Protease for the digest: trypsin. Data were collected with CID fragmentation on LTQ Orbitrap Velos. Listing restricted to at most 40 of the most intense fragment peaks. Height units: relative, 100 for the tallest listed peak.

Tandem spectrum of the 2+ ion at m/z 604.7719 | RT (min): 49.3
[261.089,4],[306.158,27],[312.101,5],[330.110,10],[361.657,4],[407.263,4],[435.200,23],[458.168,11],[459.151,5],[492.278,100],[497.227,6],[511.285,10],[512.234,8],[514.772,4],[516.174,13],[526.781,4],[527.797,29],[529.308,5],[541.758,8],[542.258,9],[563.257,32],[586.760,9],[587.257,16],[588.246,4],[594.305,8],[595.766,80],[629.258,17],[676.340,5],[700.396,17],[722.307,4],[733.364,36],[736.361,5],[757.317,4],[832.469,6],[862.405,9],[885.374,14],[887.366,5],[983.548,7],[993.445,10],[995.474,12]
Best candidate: QSMEGLQEMR [99%]
Elemental formula: C47H81N15O18S2
Monoisotopic mass: 1207.5325 Da
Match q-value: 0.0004
Neutral mass: 1207.529 Da
Order taken from the database: Q1-S2, M9-R10
Ions assigned:
261.089  int. ME
306.158  y2+
330.110  b3-NH3+
435.200  y3+
458.168  b4-H2O+
459.151  b4-NH3+
497.227  y8++
516.174  b5-NH3+
563.257  y4+
595.766  p-H2O++
629.258  b6-NH3+
676.340  y5+
733.364  y6+
757.317  b7-NH3+
862.405  y7+
885.374  b8-H2O+
993.445  y8+